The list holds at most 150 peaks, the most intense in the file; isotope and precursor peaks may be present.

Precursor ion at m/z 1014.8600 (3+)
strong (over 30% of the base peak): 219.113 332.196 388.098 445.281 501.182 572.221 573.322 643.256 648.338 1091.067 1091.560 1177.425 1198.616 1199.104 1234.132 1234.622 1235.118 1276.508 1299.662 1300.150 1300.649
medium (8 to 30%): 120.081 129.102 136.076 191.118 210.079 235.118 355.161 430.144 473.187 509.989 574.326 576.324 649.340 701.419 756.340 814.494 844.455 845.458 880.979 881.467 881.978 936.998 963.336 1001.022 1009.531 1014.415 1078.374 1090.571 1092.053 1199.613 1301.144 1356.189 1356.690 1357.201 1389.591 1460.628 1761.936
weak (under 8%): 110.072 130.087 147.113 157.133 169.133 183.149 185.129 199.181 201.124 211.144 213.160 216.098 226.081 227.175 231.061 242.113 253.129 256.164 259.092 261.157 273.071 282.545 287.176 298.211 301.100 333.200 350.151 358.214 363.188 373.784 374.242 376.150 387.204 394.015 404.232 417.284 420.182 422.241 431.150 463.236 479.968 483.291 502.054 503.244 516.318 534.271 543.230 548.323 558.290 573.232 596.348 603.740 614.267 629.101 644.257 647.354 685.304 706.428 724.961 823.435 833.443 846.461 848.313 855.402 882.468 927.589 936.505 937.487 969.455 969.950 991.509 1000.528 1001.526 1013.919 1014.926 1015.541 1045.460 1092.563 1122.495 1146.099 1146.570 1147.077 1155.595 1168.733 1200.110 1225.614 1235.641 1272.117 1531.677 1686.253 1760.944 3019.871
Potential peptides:
1. AFLLMASQYQQPHEN[Deamidated]DVAALLKPISEK, probability 60%
2. AFLLMASQYQ[Deamidated]QPHENDVAALLKPISEK, probability 20%
3. AFLLMASQYQQ[Deamidated]PHENDVAALLKPISEK, probability 15%
Measured neutral mass: 3041.558 Da
Matched peaks (first sequence):
* 147.113 = y1 +K
* 363.188 = y3 +SE
* 573.322 = y5 +PI
* 701.419 = y6 +K
* 814.494 = y7 +L
* 927.589 = y8 +L
* 1168.733 = y11 +VAA
* 1761.936 = y16
* 881.467 = y16++
* 1009.531 = y18++ +QQ
* 1091.067 = y19++ +Y
* 1198.616 = y21++ +SQ
* 1234.132 = y22++ +A
* 1299.662 = y23++ +M
* 1356.189 = y24++ +L
* 219.113 = b2 +AF
* 332.196 = b3 +L
* 445.281 = b4 +L
* 576.324 = b5 +M
* 647.354 = b6 +A
* 1235.641 = b22++
* 129.102 = y1-H2O
* 130.087 = y1-NH3
* 936.505 = y17-H2O++
* 936.998 = y17-NH3++
* 1000.528 = y18-H2O++
* 1001.022 = y18-NH3++
* 1146.099 = y20-H2O++
* 1146.570 = y20-NH3++
* 1225.614 = y22-NH3++
* 191.118 = a2
* 417.284 = a4
* 548.323 = a5
* 157.133 = int. AL-CO
* 183.149 = int. PI-CO
* 185.129 = int. AL
* 199.181 = int. LL-CO
* 201.124 = int. IS
* 211.144 = int. PI
* 216.098 = int. SQ
* 227.175 = int. LL
* 231.061 = int. N[Deamidated]D
* 235.118 = int. PH
* 256.164 = int. AAL
* 298.211 = int. ALL
* 358.214 = int. LLM
* 374.242 = int. FLL
* 110.072 = immonium H
* 120.081 = immonium F
* 136.076 = immonium Y
* 333.200 = b3 13C
* 574.326 = y5 13C
* 1001.526 = y18-NH3++ 13C
* 1091.560 = y19++ 13C
* 1092.053 = y19++ 13C2
* 1092.563 = y19++ 13C3
* 1147.077 = y20-NH3++ 13C
* 1356.690 = y24++ 13C
* 1357.201 = y24++ 13C2

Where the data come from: The origin of the sample is Homo sapiens. For digestion, trypsin was used. Dissociation method: HCD.